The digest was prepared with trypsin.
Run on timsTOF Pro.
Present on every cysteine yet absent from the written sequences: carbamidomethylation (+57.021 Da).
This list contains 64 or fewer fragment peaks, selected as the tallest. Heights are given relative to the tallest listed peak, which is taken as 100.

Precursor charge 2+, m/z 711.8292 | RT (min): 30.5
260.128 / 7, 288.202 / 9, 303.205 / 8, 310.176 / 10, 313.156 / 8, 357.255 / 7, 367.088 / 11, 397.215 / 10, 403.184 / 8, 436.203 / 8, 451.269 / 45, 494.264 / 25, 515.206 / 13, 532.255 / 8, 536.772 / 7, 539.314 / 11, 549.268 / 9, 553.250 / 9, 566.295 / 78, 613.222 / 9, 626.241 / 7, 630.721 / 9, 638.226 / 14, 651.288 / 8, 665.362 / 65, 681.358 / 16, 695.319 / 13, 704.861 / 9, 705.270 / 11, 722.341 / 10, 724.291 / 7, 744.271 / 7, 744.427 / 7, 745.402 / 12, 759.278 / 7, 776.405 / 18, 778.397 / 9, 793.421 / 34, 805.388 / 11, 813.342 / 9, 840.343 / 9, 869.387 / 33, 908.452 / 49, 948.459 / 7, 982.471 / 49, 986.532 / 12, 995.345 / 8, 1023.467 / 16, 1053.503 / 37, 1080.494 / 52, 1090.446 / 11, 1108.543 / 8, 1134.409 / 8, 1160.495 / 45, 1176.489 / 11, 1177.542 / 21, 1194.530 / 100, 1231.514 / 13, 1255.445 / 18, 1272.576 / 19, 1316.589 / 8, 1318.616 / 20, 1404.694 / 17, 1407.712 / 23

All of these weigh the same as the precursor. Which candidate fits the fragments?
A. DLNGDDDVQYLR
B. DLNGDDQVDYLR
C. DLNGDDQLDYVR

(B)
Matched b and y ions: 9 for A, 11 for B and 8 for C.

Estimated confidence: 0.99
Annotation: 1194.530 (y10) | 566.295 (y4) | 665.362 (y5) | 1080.494 (y9) | 908.452 (y7) | 451.269 (y3) | 793.421 (y6) | 776.405 (y6-NH3) | 1023.467 (y8) | 515.206 (b5) | 1231.514 (b11-NH3) | 397.215 (y6++) | 613.222 (b6-NH3) | 840.343 (b8-NH3) | 288.202 (y2) | 549.268 (y4-NH3)